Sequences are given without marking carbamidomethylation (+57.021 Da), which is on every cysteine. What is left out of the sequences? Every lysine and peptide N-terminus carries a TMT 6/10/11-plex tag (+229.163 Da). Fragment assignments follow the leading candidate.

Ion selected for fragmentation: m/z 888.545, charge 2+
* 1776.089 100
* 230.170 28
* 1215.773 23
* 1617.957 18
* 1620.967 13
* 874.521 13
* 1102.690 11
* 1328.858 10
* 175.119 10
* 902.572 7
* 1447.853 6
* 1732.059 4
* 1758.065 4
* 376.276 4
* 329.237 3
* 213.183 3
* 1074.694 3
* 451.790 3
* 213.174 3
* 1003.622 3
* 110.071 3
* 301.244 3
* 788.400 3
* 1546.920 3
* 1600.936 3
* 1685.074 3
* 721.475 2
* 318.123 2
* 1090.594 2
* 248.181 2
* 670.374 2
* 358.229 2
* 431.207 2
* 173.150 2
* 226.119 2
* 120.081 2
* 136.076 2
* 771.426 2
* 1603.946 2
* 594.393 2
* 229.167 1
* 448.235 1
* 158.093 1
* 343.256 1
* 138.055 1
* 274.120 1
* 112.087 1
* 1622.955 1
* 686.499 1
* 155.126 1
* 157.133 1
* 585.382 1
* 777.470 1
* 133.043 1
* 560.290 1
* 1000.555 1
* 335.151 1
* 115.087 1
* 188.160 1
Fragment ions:
175.119: y1
335.151: y2
448.235: y3
874.521: y7
1090.594: y9
1447.853: y10
329.237: b1
686.499: b2
902.572: b4
1003.622: b5
1102.690: b6
1215.773: b7
1328.858: b8
721.475: b9²⁺
158.093: y1-NH3
318.123: y2-NH3
431.207: y3-NH3
301.244: a1
1074.694: a6
1776.089: p
112.087: R-NH3 immonium
133.043: C(cam) immonium
230.170: tag ion
Candidates, best first:
1. VKTDTVLILCR	confident
PTMs: only the fixed ones
Chemical formula: C73[13C]8H144N18[15N]2O21S
Theoretical neutral mass: 1775.0745 Da
Matched intensity: 70%
Backbone bonds with an ion: 9 of 10
Protein: Calcyclin-binding protein (CACYBP, Q9HB71)
Organism: Homo sapiens

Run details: Species sampled: Homo sapiens. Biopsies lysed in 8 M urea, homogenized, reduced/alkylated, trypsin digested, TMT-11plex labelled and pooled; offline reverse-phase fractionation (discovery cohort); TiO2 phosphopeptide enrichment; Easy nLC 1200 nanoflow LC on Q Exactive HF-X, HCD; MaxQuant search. Conditions of this sample: material: esophageal biopsy; multiplexed: Barrett's esophagus, paired adjacent normal and non-Barrett's control biopsies. Proteolysis was carried out with trypsin. Instrument | Q Exactive HF-X. Processing: isotope clusters collapsed and converted to charge 1; other peaks left as measured.